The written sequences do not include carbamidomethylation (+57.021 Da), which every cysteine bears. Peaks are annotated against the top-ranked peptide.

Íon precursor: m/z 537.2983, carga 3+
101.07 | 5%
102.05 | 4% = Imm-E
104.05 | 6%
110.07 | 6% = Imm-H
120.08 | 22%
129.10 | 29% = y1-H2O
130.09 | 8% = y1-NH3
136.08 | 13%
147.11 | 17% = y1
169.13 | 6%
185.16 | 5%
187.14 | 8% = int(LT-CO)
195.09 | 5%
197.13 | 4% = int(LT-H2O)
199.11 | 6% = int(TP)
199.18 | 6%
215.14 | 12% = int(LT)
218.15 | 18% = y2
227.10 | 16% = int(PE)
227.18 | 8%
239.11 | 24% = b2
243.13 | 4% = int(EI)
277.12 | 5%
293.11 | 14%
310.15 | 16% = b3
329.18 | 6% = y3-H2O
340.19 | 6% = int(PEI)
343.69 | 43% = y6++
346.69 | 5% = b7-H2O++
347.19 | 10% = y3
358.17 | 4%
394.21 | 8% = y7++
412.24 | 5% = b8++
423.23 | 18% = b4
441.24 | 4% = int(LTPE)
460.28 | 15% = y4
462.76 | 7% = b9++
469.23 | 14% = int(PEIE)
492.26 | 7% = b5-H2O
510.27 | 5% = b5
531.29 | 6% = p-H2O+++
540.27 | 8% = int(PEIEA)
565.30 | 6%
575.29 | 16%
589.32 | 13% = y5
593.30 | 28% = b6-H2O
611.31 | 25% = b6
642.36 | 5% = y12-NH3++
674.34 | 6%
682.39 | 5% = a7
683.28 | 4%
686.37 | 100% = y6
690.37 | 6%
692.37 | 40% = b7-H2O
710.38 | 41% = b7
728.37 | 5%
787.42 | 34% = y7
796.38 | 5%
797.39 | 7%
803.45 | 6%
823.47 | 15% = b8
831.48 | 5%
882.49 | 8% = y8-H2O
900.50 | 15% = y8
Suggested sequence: THALSTVLTPEIEAK
Conf.: very high
Close rivals: -
Modified residues: none; Molecular formula: C71H120N18O24; Error: +0.5 ppm; Bonds covered: 13 of 14; Precursor neutral mass: 1608.873 Da

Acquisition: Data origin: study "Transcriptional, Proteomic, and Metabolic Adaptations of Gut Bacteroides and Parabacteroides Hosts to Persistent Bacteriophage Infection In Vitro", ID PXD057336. Digestion of the proteins employed trypsin. Measured on Orbitrap Exploris 480 (HCD).